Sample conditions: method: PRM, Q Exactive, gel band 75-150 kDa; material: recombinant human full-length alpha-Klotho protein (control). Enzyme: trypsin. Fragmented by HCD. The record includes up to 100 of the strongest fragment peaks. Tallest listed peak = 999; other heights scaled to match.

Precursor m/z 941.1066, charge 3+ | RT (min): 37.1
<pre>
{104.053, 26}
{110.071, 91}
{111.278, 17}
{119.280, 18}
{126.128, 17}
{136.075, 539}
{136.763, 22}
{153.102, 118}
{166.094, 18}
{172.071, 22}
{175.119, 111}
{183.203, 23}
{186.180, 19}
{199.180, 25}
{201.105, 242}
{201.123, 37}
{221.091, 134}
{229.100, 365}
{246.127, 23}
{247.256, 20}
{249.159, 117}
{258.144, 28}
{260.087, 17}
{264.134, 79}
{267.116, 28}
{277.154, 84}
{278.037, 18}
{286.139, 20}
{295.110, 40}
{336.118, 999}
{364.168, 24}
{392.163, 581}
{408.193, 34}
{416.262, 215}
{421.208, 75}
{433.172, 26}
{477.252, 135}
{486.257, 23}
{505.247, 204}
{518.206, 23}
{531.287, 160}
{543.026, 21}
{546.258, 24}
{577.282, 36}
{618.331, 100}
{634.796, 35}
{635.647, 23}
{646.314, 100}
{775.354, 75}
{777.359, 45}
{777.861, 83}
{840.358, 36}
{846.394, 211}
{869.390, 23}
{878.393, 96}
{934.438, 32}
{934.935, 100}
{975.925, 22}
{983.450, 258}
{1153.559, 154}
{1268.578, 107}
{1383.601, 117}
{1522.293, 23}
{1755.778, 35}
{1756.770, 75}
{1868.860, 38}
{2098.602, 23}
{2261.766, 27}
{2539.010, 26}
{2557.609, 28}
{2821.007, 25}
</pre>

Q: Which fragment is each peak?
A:
104.053,imm(M)
110.071,imm(H)
136.075,imm(Y)
175.119,y1
201.105,internal PM-28
201.123,internal IS
221.091,b2
229.100,internal PM
249.159,internal YI-28
260.087,internal SN(+0.98)G
267.116,internal MY-28
277.154,internal YI
286.139,internal GDL
295.110,internal MY
336.118,b3
392.163,internal PMY
408.193,internal MYI
416.262,y3
505.247,internal LPMY
531.287,y4
546.258,b5
577.282,y10^2
618.331,internal PMYII
634.796,y11^2
646.314,y5
775.354,y6
777.359,y14^2
777.861,y14^2 13C
840.358,b7
846.394,y7
869.390,y16-18^2
878.393,y16^2
934.935,y17^2
983.450,y8
1153.559,b10
1268.578,b11
1383.601,y12
1755.778,y16
1868.860,y17

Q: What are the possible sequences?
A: YGDLPMYIISN(+0.98)GIDDGLHAEDDQLR
Match probability: 99%

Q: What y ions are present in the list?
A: y1, y3, y4, y5, y6, y7, y8, y10, y11, y12, y14, y16 and y17.

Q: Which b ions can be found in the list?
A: b2, b3, b5, b7, b10 and b11.

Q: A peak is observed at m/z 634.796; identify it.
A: m/z: 634.796 | Ion: y11^2 | Description: the last 11 residues (DGLHAEDDQLR), charge 2+

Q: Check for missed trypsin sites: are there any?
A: No missed sites.